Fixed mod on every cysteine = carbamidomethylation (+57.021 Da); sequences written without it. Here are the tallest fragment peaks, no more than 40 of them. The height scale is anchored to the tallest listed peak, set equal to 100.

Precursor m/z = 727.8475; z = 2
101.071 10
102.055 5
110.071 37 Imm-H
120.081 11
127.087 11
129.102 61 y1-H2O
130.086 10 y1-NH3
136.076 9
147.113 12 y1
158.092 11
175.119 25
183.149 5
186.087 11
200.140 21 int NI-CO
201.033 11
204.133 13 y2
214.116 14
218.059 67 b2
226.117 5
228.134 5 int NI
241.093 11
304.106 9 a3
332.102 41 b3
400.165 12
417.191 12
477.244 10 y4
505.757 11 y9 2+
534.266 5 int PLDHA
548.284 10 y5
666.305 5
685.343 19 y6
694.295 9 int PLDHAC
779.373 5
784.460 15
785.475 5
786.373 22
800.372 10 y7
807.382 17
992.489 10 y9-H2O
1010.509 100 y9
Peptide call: GCNIPLDHACLGK 0.99
Molecular formula: C60H99N19O19S2 | Monoisotopic mass: 1453.6806 Da | Precursor error: -0.1 ppm | Intensity explained: 66% | Bonds covered: 9 of 12 | Neutral mass: 1453.680 Da | Residues whose order the peaks leave open: G1-C2, P5-L6, C10-L11

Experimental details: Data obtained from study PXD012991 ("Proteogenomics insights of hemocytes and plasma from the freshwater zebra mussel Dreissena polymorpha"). Source species: Dreissena polymorpha. The sample was digested using trypsin. Source instrument: Q Exactive.